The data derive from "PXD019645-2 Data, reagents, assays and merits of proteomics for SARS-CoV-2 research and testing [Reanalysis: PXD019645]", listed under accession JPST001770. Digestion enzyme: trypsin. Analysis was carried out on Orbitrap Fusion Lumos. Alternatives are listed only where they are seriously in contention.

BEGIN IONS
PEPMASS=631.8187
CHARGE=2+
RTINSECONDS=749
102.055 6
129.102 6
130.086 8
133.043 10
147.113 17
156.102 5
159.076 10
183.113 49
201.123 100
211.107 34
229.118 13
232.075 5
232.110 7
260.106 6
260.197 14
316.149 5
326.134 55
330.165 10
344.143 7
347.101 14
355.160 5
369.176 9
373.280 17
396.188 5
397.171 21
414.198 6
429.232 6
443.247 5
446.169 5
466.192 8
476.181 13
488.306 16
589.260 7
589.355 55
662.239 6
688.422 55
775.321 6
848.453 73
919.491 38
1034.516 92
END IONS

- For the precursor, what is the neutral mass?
  1261.623 Da [(m/z − 1.00728) × 2].

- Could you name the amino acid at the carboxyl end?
  It is lysine (K).

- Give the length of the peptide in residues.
  11 residues long.

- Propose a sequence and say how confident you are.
  EVDAC[Carbamidomethyl]VTDLLK (prob. 99%)

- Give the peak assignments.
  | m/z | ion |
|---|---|
| 102.055 | a1 |
| 129.102 | y1-H2O |
| 130.086 | y1-NH3 |
| 133.043 | imm C(cam) |
| 147.113 | y1 |
| 201.123 | a2 |
| 211.107 | b2-H2O |
| 229.118 | b2 |
| 232.075 | AC[Carbamidomethyl] internal |
| 232.110 | C[Carbamidomethyl]V-CO internal |
| 260.106 | C[Carbamidomethyl]V internal |
| 260.197 | y2 |
| 316.149 | a3 |
| 326.134 | b3-H2O |
| 330.165 | TDL internal |
| 344.143 | b3 |
| 347.101 | DAC[Carbamidomethyl] internal |
| 373.280 | y3 |
| 397.171 | b4-H2O |
| 429.232 | VTDL internal |
| 443.247 | TDLL internal |
| 446.169 | VDAC[Carbamidomethyl] internal |
| 476.181 | C[Carbamidomethyl]VTD internal |
| 488.306 | y4 |
| 589.355 | y5 |
| 688.422 | y6 |
| 775.321 | b7 |
| 848.453 | y7 |
| 919.491 | y8 |
| 1034.516 | y9 |

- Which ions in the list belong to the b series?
  b2, b3 and b7.